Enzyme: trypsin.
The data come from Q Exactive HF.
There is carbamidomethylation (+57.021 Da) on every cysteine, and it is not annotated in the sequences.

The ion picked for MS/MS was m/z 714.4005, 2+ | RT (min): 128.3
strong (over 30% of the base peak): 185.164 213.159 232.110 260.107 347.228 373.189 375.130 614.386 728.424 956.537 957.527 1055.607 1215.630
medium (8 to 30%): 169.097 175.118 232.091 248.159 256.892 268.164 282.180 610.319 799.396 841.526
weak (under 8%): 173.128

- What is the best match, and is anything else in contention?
  LVCVDINPAVVTK
Estimated confidence: 0.99

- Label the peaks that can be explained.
  169.097 -> internal-PA, 185.164 -> a2, 213.159 -> b2, 232.110 -> internal-VC-28, 248.159 -> y2, 260.107 -> internal-VC, 268.164 -> internal-PAV, 347.228 -> y3, 373.189 -> b3, 375.130 -> internal-CVD, 614.386 -> y6, 728.424 -> y7, 956.537 -> y9, 1055.607 -> y10, 1215.630 -> y11

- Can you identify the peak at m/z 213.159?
  It is b2 at m/z 213.159: the first 2 residues (LV), charge 1+.

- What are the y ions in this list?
  y2, y3, y6, y7, y9, y10 and y11.